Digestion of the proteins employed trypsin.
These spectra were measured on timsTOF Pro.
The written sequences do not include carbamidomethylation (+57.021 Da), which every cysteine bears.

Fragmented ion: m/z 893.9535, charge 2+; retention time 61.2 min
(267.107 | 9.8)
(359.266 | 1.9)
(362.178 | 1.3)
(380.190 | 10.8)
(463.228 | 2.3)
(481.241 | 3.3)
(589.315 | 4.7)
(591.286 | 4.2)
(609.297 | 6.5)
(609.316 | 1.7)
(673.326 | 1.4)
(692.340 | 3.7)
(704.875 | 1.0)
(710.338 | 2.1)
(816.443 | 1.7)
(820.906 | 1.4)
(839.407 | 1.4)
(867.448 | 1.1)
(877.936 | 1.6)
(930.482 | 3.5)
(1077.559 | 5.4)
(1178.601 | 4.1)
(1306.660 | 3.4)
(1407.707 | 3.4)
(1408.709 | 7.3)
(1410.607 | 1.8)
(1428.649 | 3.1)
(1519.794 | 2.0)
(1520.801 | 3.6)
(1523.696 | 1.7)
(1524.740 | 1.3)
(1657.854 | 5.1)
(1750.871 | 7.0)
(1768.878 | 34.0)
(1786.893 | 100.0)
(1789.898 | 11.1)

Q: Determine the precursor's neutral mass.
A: Neutral mass = 2 × (m/z − 1.00728) = 1785.892 Da.

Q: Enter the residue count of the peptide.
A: Residues: 15.

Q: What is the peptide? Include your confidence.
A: {"EHITQTFDNINDLVK": "confident, 98%"}

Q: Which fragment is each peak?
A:
267.11  b2+
359.27  y3+
362.18  b3-H2O+
380.19  b3+
463.23  b4-H2O+
481.24  b4+
591.29  b5-H2O+
609.30  b5+
692.34  b6-H2O+
710.34  b6+
820.91  b14++
839.41  b7-H2O+
930.48  y8+
1077.56  y9+
1178.60  y10+
1306.66  y11+
1407.71  y12+
1410.61  b12-H2O+
1428.65  b12+
1520.80  y13+
1523.70  b13-H2O+
1657.85  y14+
1786.89  parent+

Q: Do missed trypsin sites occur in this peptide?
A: No site was missed.

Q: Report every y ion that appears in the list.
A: y3, y8, y9, y10, y11, y12, y13 and y14.